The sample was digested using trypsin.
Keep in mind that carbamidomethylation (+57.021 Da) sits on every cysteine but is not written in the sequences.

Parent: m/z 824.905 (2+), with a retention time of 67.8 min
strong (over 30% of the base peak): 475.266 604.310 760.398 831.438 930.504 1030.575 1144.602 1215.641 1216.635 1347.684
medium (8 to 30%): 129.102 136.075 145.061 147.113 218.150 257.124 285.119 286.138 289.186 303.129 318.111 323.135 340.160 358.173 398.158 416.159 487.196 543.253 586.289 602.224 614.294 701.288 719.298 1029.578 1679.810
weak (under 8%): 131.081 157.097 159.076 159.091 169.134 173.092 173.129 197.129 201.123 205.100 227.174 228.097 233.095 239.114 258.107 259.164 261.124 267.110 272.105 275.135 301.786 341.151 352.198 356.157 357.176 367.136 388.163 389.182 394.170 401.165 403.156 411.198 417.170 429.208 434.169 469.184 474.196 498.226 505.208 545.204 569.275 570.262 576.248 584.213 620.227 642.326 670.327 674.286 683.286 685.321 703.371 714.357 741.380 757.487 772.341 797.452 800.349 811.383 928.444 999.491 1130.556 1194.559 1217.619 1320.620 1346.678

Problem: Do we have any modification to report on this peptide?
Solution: Negative.

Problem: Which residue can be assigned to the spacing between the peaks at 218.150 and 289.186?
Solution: Between the peaks lies a gap of 71.036, matching alanine (A), for which the residue mass is 71.037.

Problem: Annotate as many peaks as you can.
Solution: 147.113 -> y1 +K; 218.150 -> y2 +A; 289.186 -> y3 +A; 475.266 -> y4 +W; 604.310 -> y5 +E; 703.371 -> y6 +V; 760.398 -> y7 +G; 831.438 -> y8 +A; 930.504 -> y9 +V; 1029.578 -> y10 +V; 1144.602 -> y11 +D; 1215.641 -> y12 +A; 1346.678 -> y13 +M; 145.061 -> b2 +GS; 303.129 -> b4 +GT; 434.169 -> b5 +M; 505.208 -> b6 +A; 620.227 -> b7 +D; 719.298 -> b8 +V; 129.102 -> y1-H2O; 201.123 -> y2-NH3; 285.119 -> b4-H2O; 416.159 -> b5-H2O; 487.196 -> b6-H2O; 602.224 -> b7-H2O; 701.288 -> b8-H2O; 275.135 -> a4; 131.081 -> int GT-CO; 157.097 -> int GV; 159.076 -> int GT; 205.100 -> int TM-CO; 233.095 -> int TM; 286.138 -> int ADV; 318.111 -> int MAD; 357.176 -> int AGVE; 159.091 -> immonium W

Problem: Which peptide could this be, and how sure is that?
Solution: GSGTMADVVAGVEWAAK - almost certain, 99%

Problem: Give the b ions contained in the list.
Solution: b2, b4, b5, b6, b7 and b8.

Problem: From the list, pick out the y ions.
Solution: y1, y2, y3, y4, y5, y6, y7, y8, y9, y10, y11, y12 and y13.